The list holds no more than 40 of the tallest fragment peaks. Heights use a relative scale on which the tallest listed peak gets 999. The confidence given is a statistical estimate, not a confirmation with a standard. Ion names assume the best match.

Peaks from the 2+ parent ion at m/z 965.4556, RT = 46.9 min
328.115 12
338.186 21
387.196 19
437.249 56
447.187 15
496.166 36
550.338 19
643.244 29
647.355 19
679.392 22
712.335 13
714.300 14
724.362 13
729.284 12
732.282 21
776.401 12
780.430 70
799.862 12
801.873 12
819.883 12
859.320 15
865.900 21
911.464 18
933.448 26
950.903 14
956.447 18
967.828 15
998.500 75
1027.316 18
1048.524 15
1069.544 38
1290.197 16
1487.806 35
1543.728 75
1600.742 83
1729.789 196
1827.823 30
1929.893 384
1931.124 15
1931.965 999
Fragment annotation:
m/z 328.115: int(PDD)
m/z 338.186: y2
m/z 387.196: b4
m/z 437.249: y3
m/z 550.338: y4
m/z 714.300: b7
m/z 780.430: y6
m/z 911.464: y7
m/z 956.447: precursor-H2O^2+
m/z 998.500: y8
m/z 1069.544: y9
m/z 1543.728: y13
m/z 1600.742: y14
m/z 1729.789: y15
m/z 1929.893: precursor
Ranked matches: {"TVEGPDDFASMTEIVYR": "secure"}
Modifications: none
Elemental formula: C84H128N20O30S
Theoretical neutral mass: 1928.8826 Da
Error: +7.3 ppm
Explained intensity: 43%
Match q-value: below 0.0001
Neutral mass: 1928.897 Da
Order taken from the database: T1-V2, P5-D7, T12-E13, Y16-R17

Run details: Sample from Flavobacterium johnsoniae. Protein cleavage by trypsin. The mass spectrometer used for acquisition was timsTOF Pro.